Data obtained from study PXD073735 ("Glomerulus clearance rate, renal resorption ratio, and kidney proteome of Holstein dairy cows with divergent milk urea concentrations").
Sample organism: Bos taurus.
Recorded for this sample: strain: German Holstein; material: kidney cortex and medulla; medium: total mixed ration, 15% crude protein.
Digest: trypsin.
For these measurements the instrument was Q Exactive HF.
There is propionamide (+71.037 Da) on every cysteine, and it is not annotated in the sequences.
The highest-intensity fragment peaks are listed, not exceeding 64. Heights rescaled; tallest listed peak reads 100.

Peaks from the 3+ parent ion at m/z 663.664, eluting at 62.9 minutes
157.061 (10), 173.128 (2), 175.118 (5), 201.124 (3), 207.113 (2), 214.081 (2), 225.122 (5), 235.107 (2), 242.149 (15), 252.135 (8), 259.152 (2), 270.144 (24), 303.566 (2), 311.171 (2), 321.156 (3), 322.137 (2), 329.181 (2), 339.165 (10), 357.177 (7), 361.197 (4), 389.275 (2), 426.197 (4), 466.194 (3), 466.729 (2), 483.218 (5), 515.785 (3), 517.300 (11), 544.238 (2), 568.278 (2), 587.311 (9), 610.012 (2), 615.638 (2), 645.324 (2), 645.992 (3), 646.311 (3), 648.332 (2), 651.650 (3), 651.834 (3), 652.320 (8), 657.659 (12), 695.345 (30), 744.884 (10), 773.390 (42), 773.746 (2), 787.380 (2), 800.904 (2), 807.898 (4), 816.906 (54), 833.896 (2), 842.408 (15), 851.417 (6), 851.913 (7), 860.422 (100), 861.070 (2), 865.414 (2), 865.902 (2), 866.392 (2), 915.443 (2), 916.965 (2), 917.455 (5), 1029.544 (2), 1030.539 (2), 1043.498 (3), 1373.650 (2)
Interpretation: (fo)-QLSSGVSEIQQTADRWR
Posterior probability: 90%
PTMs: formylation on the N-terminus
Bond coverage: 11 of 16
Source protein: Heat shock protein beta-1 (HSPB1, Q3T149)
Protein's organism: Bos taurus
Neutral mass: 1987.970 Da
Interpreted peaks: b1 157.061 | int LS-CO 173.128 | y1 175.118 | int LS 201.124 | a2 242.149 | b2-H2O 252.135 | y3^2+ 259.152 | b2 270.144 | a3 329.181 | b3-H2O 339.165 | b3 357.177 | y2 361.197 | b4-H2O 426.197 | b5-H2O 483.218 | y3 517.300 | y9^2+ 587.311 | y10^2+ 651.834 | precursor-H2O^3+ 657.659 | y11^2+ 695.345 | y12^2+ 744.884 | y13^2+ 773.390 | y6-NH3 787.380 | y14-H2O^2+ 807.898 | y14^2+ 816.906 | y15-H2O^2+ 851.417 | y15-NH3^2+ 851.913 | y15^2+ 860.422 | y7-NH3 915.443 | y16^2+ 916.965 | y8-NH3 1043.498